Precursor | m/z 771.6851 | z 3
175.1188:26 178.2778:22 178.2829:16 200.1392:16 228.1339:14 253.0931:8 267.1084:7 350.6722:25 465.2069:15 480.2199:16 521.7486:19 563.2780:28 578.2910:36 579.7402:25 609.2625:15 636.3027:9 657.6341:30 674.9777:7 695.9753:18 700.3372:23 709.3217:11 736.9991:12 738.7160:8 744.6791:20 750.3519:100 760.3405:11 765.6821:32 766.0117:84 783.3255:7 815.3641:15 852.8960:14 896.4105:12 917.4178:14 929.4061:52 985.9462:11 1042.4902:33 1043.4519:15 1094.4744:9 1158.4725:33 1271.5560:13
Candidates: {"NLDHESSLM(+15.99)DIINDHSSVDR": "near certain"}
Chemical formula: C93H149N29O38S | Theoretical neutral mass: 2312.0339 Da | Explained intensity: 88% | Bonds covered: 14 of 19 | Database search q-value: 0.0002 | From protein: Heme-based aerotactic transducer HemAT (hemAT, O07621) | Residues: 72-91 | Species: Bacillus subtilis | Measured neutral mass: 2312.033 Da | Order not shown by the fragments: N1-L2, S16-D19
Fragment ions: 175.1188 = y1, 200.1392 = a2, 228.1339 = b2, 253.0931 = DH internal, 267.1084 = HE internal, 350.6722 = y6^2, 465.2069 = y8^2, 480.2199 = b4, 521.7486 = y9^2, 563.2780 = y5, 578.2910 = y10^2, 579.7402 = b10^2, 609.2625 = b5, 657.6341 = y17^3, 695.9753 = y18^3, 700.3372 = y6, 709.3217 = y12^2, 750.3519 = p-CH4SO^3, 765.6821 = p-H2O^3, 766.0117 = p-NH3^3, 783.3255 = b7, 815.3641 = y7, 852.8960 = y15^2, 896.4105 = b8, 917.4178 = y16^2, 929.4061 = y8, 985.9462 = y17^2, 1042.4902 = y9, 1043.4519 = b9, 1094.4744 = b10-CH4SO, 1158.4725 = b10, 1271.5560 = b11

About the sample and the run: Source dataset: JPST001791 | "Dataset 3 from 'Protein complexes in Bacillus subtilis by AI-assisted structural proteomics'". Derived from Bacillus subtilis subsp. subtilis str. 168. Recorded for this sample: strain: 168; material: cells, soluble proteome; treatment: in-cell crosslinking with DSSO; extract: crosslinked peptides enriched by cation exchange and size exclusion chromatography. The digesting enzyme was trypsin. Data were collected on Orbitrap Fusion Lumos.